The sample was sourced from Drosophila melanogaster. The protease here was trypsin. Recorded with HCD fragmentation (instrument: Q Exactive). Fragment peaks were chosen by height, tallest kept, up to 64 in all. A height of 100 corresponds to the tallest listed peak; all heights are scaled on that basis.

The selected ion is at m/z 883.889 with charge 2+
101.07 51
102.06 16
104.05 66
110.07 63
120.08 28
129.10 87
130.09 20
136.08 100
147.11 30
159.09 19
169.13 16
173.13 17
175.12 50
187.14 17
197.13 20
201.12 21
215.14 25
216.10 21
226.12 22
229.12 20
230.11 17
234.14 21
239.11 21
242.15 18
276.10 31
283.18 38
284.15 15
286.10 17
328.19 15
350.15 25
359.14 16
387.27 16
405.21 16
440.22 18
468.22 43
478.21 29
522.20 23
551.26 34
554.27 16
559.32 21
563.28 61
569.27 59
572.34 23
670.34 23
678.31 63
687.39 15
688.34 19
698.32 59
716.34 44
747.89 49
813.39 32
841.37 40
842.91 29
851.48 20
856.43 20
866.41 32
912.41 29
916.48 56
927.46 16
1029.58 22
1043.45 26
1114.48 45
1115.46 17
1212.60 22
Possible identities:
  SGMYTIAMAYN(deam)GTGSNK: almost certain
PTMs: deamidation on N11
Elemental formula: C74H115N19O27S2
Monoisotopic mass: 1765.7651 Da
Matched intensity: 33%
Bond coverage: 9 of 16
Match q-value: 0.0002
Organism: Drosophila melanogaster
Measured neutral mass: 1765.763 Da
Assignments: imm M at 104.05; y_1-H2O at 129.10; y_1-NH3 at 130.09; imm Y at 136.08; y_1 at 147.11; int(GTG) at 216.10; b_3 at 276.10; y_4 at 405.21; b_5-H2O at 522.20; y_6 at 563.28; y_7 at 678.31; y_8 at 841.37; y_9 at 912.41; y_10 at 1043.45; y_11 at 1114.48